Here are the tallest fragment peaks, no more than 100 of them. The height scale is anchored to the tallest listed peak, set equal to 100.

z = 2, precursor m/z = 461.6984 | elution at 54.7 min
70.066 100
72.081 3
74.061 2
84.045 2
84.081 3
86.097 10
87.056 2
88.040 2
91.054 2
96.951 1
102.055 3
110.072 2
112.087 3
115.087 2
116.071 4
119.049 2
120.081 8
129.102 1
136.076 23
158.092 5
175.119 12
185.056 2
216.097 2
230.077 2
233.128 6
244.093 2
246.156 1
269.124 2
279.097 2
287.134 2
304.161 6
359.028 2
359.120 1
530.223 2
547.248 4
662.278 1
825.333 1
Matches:
  PYDNEER | near certain
Precursor error: -0.6 ppm; Explained intensity: 79%; Backbone bonds with an ion: 5 of 6; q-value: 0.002; Residues the ladder does not order: N4-E5
Assigned peaks: 175.12 (y1 +R), 304.16 (y2 +E), 547.25 (y4 +NE), 662.28 (y5 +D), 825.33 (y6 +Y), 158.09 (y1-NH3), 287.13 (y2-NH3), 530.22 (y4-NH3), 233.13 (a2), 216.10 (internal-NE-CO), 230.08 (internal-DN), 244.09 (internal-NE), 279.10 (internal-YD), 359.12 (internal-DNE), 70.07 (imm. P), 84.05 (imm. E-H2O), 87.06 (imm. N), 88.04 (imm. D), 102.06 (imm. E), 112.09 (imm. R-NH3), 136.08 (imm. Y)

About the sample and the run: Digest: trypsin. The technique used to fragment the peptides was HCD.